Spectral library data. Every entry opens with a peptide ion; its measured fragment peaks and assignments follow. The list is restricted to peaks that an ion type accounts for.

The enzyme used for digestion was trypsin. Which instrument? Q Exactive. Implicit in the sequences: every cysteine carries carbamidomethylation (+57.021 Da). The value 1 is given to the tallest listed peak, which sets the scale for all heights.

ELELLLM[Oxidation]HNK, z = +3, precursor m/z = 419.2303
215.140;1.000 "a2"
225.123;0.341 "b2-H2O"
243.134;0.421 "b2"
261.157;0.538 "y2"
329.670;0.170 "y5²⁺"
354.166;0.123 "b3-H2O"
386.214;0.171 "y6²⁺"
398.218;0.386 "y3"
481.254;0.320 "y4-CH4SO"
545.250;0.397 "y4"
594.336;0.334 "y5-CH4SO"
658.333;0.470 "y5"
707.419;0.214 "y6-CH4SO"
771.418;0.223 "y6"
Estimated confidence: 0.99

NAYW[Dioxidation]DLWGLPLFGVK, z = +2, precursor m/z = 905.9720
158.093;0.250 "a2"
159.092;0.063 "imm W"
183.149;0.087 "internal-LP-CO"
186.088;0.261 "b2"
211.144;0.104 "internal-LP"
246.182;0.043 "y2"
268.166;0.045 "internal-GLP"
303.203;0.225 "y3"
331.140;0.048 "b3-H2O"
332.123;0.074 "b3-NH3"
334.104;0.116 "internal-W[Dioxidation]D"
349.151;0.293 "b3"
358.214;0.066 "internal-PLF"
382.140;0.112 "internal-YW[Dioxidation]"
415.236;0.130 "internal-PLFG"
447.189;0.046 "internal-W[Dioxidation]DL"
450.272;0.309 "y4"
453.177;0.042 "internal-AYW[Dioxidation]"
497.168;0.305 "internal-YW[Dioxidation]D"
514.303;0.123 "internal-PLFGV"
567.221;0.048 "b4"
568.207;0.066 "internal-AYW[Dioxidation]D"
660.409;1.000 "y6"
682.246;0.074 "b5"
773.494;0.116 "y7"
830.514;0.642 "y8"
1016.594;0.446 "y9"
1129.679;0.113 "y10"
1244.705;0.114 "y11"
1462.773;0.090 "y12"
1463.779;0.108 "y12 iso1"
Estimated confidence: 0.90

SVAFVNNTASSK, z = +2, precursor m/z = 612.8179
159.113;1.000 "a2"
171.113;0.093 "internal-VA"
187.108;0.681 "b2"
191.118;0.272 "internal-AF-CO"
219.113;0.211 "internal-AF"
234.145;0.097 "y2"
258.145;0.491 "b3"
321.179;0.141 "y3"
392.215;0.148 "y4"
607.306;0.148 "y6"
704.317;0.103 "y7-NH3"
721.348;0.519 "y7"
820.416;0.449 "y8"
967.489;0.296 "y9"
1038.521;0.452 "y10"
Estimated confidence: 0.99